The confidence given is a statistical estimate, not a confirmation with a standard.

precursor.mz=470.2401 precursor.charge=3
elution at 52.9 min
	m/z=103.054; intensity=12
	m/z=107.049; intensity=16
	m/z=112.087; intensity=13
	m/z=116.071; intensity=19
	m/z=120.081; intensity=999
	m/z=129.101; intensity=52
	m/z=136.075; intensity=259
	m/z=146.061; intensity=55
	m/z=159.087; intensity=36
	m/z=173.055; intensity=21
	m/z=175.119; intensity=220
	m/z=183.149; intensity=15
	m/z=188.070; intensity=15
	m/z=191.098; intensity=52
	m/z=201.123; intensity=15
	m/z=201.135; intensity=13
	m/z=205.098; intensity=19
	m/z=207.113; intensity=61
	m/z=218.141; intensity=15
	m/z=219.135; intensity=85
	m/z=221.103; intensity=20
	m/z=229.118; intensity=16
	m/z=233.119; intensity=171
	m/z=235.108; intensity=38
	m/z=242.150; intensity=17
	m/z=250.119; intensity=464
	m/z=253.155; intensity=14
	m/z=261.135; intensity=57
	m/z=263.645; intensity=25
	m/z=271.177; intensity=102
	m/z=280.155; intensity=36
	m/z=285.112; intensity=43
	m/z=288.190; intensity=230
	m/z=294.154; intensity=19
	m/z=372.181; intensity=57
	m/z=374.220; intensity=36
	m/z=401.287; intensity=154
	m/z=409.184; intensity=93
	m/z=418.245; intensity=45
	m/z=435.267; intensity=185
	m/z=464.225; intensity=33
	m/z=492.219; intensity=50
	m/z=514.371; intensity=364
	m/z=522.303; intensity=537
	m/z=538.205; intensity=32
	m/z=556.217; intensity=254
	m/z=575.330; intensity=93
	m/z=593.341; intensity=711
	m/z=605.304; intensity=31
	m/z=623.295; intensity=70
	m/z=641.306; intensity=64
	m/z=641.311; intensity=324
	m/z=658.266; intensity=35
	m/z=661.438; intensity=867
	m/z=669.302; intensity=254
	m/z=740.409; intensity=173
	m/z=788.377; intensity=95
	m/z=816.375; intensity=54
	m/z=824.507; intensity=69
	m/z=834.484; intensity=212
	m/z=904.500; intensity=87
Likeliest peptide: N[Deamidated]GVHM[Oxidation]IFASFIR
P(correct): 98%
Close rivals: -
Mods: deamidation on N1 and oxidation on M5; Elemental formula: C64H97N17O17S; Calculated monoisotopic mass: 1407.6969 Da; Explained intensity: 51%; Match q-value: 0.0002; Stretches of unproven order: N1-G2, V3-H4, F10-I11
Annotated peaks: 112.087 [Imm-R-NH3], 120.081 [Imm-F], 173.055 [b2], 175.119 [y1], 205.098 [b4²⁺], 207.113 [internal SF-CO], 218.141 [y3²⁺], 235.108 [internal SF], 271.177 [y2-NH3], 294.154 [internal GVH], 409.184 [b4], 418.245 [y3-NH3], 435.267 [y3], 492.219 [b5-CH4SO], 522.303 [y4], 538.205 [b5-H2O], 556.217 [b5], 575.330 [y5-H2O], 593.341 [y5], 605.304 [b6-CH4SO], 641.306 [a6], 669.302 [b6], 740.409 [y6], 788.377 [a7], 816.375 [b7]

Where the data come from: Proteins were cut into peptides with trypsin.